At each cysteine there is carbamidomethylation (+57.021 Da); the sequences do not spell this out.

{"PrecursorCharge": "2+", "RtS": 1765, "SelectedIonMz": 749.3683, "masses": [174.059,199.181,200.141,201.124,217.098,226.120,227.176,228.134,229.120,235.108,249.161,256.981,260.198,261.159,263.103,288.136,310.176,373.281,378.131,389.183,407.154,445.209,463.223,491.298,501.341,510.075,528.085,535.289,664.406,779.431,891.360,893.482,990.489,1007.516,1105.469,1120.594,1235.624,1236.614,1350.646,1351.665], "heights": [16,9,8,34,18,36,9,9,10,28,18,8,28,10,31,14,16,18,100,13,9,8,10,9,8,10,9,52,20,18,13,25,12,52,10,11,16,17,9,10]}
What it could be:
- FDDLNNDYQIIK	99%
PTMs: none; Chemical formula: C67H100N16O23; Theoretical neutral mass: 1496.7147 Da; Precursor mass error: +4.9 ppm; Explained intensity: 61%; Bond coverage: 10 of 11; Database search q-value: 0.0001
Interpreted peaks: 378.131: b3, 1007.516: y8, 201.124: DL-CO internal, 263.103: b2, 260.198: y2, 235.108: a2, 893.482: y7, 664.406: y5, 779.431: y6, 373.281: y3, 1235.624: y10, 990.489: y8-NH3, 1120.594: y9, 229.120: DL internal, 227.176: II internal, 199.181: II-CO internal, 1350.646: y11, 407.154: DYQ internal, 228.134: LN internal, 501.341: y4, 200.141: LN-CO internal

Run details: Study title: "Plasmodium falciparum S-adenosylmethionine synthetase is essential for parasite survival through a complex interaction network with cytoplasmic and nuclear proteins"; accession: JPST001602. Sample conditions: organism: Plasmodium falciparum; strain: NF54; extract: streptavidin pull-down of biotinylated proteins; method: nanoLC-MS/MS Orbitrap Exploris 480 DDA positive mode. The proteins were cleaved with trypsin. Fragmentation was carried out by HCD.